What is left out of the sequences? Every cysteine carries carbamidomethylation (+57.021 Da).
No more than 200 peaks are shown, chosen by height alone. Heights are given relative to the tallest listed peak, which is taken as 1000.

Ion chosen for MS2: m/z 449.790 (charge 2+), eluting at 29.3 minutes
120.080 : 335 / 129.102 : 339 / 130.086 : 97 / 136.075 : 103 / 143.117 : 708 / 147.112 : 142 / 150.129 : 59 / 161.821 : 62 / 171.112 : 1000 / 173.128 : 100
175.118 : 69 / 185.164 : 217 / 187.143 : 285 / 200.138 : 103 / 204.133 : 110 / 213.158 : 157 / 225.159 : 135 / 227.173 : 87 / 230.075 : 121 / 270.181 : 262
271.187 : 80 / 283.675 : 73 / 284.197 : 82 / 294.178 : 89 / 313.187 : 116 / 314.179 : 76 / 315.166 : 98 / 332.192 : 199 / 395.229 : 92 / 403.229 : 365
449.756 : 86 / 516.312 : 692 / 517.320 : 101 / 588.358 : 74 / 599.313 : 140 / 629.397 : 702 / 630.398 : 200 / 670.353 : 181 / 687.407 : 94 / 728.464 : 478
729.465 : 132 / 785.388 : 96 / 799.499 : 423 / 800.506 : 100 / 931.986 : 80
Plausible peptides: {"VAVLLAQGK": "99%"}
Mods: none; Calculated mass: 897.5648 Da; Intensity explained: 75%; Protein match: ER membrane protein complex subunit 2 (emc-2, O76630); Protein's organism: Caenorhabditis elegans
Peak identities:
  147.112 y1
  204.133 y2
  332.192 y3
  403.229 y4
  516.312 y5
  629.397 y6
  728.464 y7
  799.499 y8
  171.112 b2
  270.181 b3
  129.102 y1-H2O
  130.086 y1-NH3
  314.179 y3-H2O
  315.166 y3-NH3
  143.117 a2
  185.164 int VL-CO
  213.158 int VL
  227.173 int LL
  284.197 int AVL
  313.187 int LAQ
  271.187 b3 13C
  517.320 y5 13C
  630.398 y6 13C
  729.465 y7 13C
  800.506 y8 13C

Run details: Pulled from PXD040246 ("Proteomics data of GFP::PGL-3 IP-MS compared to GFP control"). In terms of species, the sample is from Caenorhabditis elegans. The sample: material: embryos; treatment: heat stress (26 °C); extract: GFP-Trap immunoprecipitation. Proteins were digested with trypsin. Peptides were fragmented with HCD and the spectra were recorded on Orbitrap Exploris 480.